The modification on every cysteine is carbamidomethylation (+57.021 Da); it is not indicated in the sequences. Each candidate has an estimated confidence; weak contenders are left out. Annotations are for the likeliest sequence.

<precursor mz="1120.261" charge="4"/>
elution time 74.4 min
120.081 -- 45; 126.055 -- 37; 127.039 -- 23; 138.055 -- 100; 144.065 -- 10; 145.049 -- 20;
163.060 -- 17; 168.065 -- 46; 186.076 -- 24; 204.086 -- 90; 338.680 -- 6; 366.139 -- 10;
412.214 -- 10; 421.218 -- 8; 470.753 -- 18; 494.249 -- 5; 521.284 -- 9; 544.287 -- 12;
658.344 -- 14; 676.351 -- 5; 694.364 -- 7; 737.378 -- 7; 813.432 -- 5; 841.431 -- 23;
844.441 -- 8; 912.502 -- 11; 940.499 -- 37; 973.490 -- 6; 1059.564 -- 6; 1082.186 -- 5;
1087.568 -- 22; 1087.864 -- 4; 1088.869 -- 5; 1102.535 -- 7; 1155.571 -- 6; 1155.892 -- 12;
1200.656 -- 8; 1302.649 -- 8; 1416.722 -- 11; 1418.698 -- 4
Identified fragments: 120.081 (Imm-F), 138.055 (oxonium HexNAc fragment), 144.065 (oxonium HexNAc fragment), 168.065 (oxonium HexNAc-2H2O), 186.076 (oxonium HexNAc-H2O), 204.086 (oxonium HexNAc), 338.680 (b6-H2O++), 366.139 (oxonium HexHexNAc), 412.214 (b7-H2O++), 421.218 (b7++), 470.753 (b8++), 494.249 (b4), 521.284 (y4), 544.287 (b9++), 658.344 (y5), 676.351 (b6-H2O), 694.364 (b6), 737.378 (b13++), 813.432 (a7), 841.431 (b7), 844.441 (y7), 912.502 (a8), 940.499 (b8), 973.490 (y8), 1087.568 (b9), 1087.864 (Y0+++), 1102.535 (y9), 1155.571 (Y1+++), 1200.656 (b10), 1302.649 (y11), 1416.722 (b12)
Rank 1: RHAELSFVFLTDGVTGN[Glycan:HexNAc2Hex5]DSLEESVHSMRK
ID confidence: 0.90
Modifications: an N-glycan of composition HexNAc2Hex5 on N17
Formula: C186H297N43O82S
Backbone bonds with an ion: 14 of 28
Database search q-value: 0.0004
Organism: Mus musculus
Observed mass: 4477.015 Da

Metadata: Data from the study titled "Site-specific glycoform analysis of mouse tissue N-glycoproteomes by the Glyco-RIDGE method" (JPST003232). Sampled organism(s): Mus musculus. Tissue proteins digested, glycopeptides enriched and desialylated (sialidase), optionally fractionated on ODS; analysed on monolithic column nanoLC with LTQ Orbitrap Velos, data-dependent HCD. Conditions of this sample: material: stomach. Protease for the digest: trypsin. Note that the instrument was LTQ Orbitrap Velos.